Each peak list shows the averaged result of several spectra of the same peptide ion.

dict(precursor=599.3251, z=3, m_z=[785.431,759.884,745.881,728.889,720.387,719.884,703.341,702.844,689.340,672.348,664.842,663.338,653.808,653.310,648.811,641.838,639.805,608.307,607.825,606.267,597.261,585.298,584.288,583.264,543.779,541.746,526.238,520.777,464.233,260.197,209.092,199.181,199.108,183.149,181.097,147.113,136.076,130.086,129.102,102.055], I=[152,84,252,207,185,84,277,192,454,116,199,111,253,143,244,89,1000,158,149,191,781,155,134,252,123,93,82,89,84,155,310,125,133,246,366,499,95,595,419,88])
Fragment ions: a1 (102.055), y1-H2O (129.102), y1-NH3 (130.086), Y immonium (136.076), y1 (147.113), a2 (199.108), b2-H2O (209.092), y2 (260.197), y11-H2O++ (663.338), y11++ (672.348), y12-H2O++ (719.884), y12++ (728.889), y13++ (785.431)
Candidate: EPIIEYLNSNIVLLK + a potassium ion in place of a proton (+37.956 Da) (site open)
Confidence: probable
Close rivals: n/a
Protein: Aconitate hydratase B (acnB, P36683); Protein positions: 614-628; Taxon: Escherichia coli

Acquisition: The origin of the sample is Escherichia coli. Note that fragmentation was by HCD.